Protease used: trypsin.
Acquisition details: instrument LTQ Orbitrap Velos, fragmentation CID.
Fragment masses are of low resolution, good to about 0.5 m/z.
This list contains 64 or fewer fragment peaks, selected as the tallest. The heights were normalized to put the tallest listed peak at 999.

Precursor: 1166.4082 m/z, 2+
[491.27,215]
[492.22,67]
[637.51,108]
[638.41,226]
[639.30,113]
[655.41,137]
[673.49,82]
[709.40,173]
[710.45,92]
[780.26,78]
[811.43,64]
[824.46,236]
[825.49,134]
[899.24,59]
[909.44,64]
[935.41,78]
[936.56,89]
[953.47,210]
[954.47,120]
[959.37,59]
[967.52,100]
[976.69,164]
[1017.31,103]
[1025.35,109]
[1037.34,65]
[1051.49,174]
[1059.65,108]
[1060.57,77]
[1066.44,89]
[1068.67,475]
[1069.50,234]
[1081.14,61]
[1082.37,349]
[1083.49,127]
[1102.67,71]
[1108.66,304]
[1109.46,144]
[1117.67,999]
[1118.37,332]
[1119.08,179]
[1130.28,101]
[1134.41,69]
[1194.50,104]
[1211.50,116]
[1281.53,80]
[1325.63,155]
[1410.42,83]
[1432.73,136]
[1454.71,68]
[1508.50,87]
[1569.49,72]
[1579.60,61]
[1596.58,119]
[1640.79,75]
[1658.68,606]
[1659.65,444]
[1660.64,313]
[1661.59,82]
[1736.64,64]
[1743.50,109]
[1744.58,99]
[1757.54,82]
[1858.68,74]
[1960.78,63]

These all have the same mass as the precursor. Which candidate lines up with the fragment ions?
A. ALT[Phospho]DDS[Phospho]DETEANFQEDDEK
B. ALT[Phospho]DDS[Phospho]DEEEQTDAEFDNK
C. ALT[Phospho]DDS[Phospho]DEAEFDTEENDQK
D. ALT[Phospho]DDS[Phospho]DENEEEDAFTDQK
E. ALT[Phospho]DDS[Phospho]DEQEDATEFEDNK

Option D: ALT[Phospho]DDS[Phospho]DENEEEDAFTDQK.

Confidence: very strong
Peak labels: y4 at 491.27, y4 isotope at 492.22, y5 at 638.41, y5 isotope at 639.30, y6 at 709.40, y6 isotope at 710.45, b7-H3PO4 at 780.26, y7 at 824.46, y7 isotope at 825.49, b8-H3PO4 at 909.44, y8-H2O at 935.41, y8 at 953.47, y8 isotope at 954.47, y17-H3PO4++ at 1025.35, y9 at 1082.37, y9 isotope at 1083.49, precursor-H3PO4++ at 1117.67, y10-NH3 at 1194.50, y10 at 1211.50, b11-H3PO4 at 1281.53, y11 at 1325.63, b12-H3PO4 at 1410.42, y12 at 1454.71, b12 at 1508.50, b14-H3PO4 at 1596.58, y14 at 1736.64, b15-H3PO4 at 1743.50, b15-H3PO4 isotope at 1744.58